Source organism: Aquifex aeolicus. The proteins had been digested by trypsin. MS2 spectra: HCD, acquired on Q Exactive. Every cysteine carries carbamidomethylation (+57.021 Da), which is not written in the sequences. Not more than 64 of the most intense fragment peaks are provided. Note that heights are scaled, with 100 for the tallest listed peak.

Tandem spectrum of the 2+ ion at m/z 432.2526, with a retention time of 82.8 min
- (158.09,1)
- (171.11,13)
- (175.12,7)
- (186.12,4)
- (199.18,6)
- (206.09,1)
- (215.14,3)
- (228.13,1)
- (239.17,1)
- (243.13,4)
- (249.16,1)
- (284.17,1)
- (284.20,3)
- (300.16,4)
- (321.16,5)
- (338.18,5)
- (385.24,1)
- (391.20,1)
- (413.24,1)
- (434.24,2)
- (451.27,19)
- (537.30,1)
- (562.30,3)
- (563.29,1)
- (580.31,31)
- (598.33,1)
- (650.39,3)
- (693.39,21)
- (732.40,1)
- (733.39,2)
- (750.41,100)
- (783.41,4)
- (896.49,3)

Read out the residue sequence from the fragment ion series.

Precursor neutral mass is 862.491 Da (m/z 432.2526, charge state 2+).

Starting from water plus a proton (19.018), the y series reads from the C-terminus:
y1 175.12: +156.10 = R
y2 338.18: +163.06 = Y
y3 451.27: +113.09 = L/I
y4 580.31: +129.04 = E
y5 693.39: +113.08 = L/I
y6 750.41: +57.02 = G
MH+ exceeds the last y ion by 113.09, corresponding to L/I

b ions read from the N-terminal end; the starting point is a proton (1.007):
b2 171.11: +170.10 = possibly A + V, or G + L/I (order not shown)
b3 284.20: +113.09 = L/I
b4 413.24: +129.04 = E
Last b ion to MH+ minus water: 432.25 = a gap, not read here

The matched peptide reads IGLEIYR and has a calculated mass of 862.491 Da. These steps cannot tell L from I.

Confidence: confident
Annotated peaks: 158.09 y1-NH3; 171.11 b2; 175.12 y1; 215.14 internal LE-CO; 243.13 internal LE; 284.20 b3; 300.16 internal GLE; 321.16 y2-NH3; 338.18 y2; 385.24 a4; 413.24 b4; 434.24 y3-NH3; 451.27 y3; 562.30 y4-H2O; 580.31 y4; 693.39 y5; 732.40 y6-H2O; 733.39 y6-NH3; 750.41 y6